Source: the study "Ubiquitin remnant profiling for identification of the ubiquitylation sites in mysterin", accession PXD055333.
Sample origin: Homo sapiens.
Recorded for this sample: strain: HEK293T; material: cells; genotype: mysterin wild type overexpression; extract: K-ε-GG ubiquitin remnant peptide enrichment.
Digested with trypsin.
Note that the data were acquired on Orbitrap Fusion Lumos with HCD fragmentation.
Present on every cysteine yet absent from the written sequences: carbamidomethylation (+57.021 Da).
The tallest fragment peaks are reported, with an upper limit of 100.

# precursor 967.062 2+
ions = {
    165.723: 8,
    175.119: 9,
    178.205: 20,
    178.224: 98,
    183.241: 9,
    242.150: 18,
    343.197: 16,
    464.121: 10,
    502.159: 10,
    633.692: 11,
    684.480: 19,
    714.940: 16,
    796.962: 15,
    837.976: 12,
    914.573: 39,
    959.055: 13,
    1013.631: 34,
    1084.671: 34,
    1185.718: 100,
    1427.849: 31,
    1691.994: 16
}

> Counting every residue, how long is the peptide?
Residues: 16.

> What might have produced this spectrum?
LQTYK[+114.0429]TAVETAVLLLR 0.99

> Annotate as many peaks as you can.
175.12  y1
242.15  b2
343.20  b3
684.48  y6
837.98  y14-NH3^2
914.57  y8
1013.63  y9
1084.67  y10
1185.72  y11
1427.85  y12
1691.99  y14

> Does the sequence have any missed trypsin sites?
No missed cleavages.

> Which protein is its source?
T-complex protein 1 subunit gamma (CCT3, P49368), residues 503 to 518.

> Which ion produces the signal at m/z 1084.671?
The ion at m/z 1084.671 is y10, corresponding to the last 10 residues (AVETAVLLLR), charge 1+.